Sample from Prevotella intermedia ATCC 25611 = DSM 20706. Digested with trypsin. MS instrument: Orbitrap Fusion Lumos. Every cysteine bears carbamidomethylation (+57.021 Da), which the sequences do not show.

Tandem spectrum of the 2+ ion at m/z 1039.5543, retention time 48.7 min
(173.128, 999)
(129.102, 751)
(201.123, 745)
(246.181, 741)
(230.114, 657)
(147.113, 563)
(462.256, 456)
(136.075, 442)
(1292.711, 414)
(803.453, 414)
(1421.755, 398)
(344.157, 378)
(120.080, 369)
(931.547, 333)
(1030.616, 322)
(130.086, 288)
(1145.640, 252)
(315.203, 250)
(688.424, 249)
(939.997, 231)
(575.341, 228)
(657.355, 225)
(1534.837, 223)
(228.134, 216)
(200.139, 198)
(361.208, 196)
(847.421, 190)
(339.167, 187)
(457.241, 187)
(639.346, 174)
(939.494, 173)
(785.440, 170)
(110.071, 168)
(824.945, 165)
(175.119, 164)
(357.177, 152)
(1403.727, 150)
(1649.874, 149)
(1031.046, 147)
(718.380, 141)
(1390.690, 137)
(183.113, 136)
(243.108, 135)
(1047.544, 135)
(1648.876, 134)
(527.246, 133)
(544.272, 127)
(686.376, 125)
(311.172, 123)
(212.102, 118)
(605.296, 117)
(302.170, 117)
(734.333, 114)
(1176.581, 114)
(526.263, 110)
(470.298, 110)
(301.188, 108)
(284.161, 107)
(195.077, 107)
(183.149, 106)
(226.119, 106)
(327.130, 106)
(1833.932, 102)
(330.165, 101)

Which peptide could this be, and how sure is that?
TVTQNLEFDVKDIITDVK
Assignment confidence: almost certain, 99%
Runners-up: nothing close

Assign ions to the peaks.
147.113  y1+
246.181  y2+
361.208  y3+
462.256  y4+
575.341  y5+
688.424  y6+
803.453  y7+
931.547  y8+
1030.616  y9+
1145.640  y10+
1292.711  y11+
1421.755  y12+
1534.837  y13+
1648.876  y14+
824.945  y14++
939.494  y16++
201.123  b2+
302.170  b3+
544.272  b5+
657.355  b6+
1390.690  b12+
129.102  y1-H2O+
130.086  y1-NH3+
785.440  y7-H2O+
183.113  b2-H2O+
284.161  b3-H2O+
526.263  b5-H2O+
527.246  b5-NH3+
639.346  b6-H2O+
173.128  a2+
1031.046  prec-NH3++
200.139  int. NL-CO
212.102  int. TQ-H2O
228.134  int. NL
230.114  int. TQ
243.108  int. QN
330.165  int. ITD
339.167  int. NLE-H2O
344.157  int. TQN
357.177  int. NLE
457.241  int. TQNL
470.298  int. KDII
120.080  imm. F
939.997  y16++ M+1
1649.874  y14+ M+1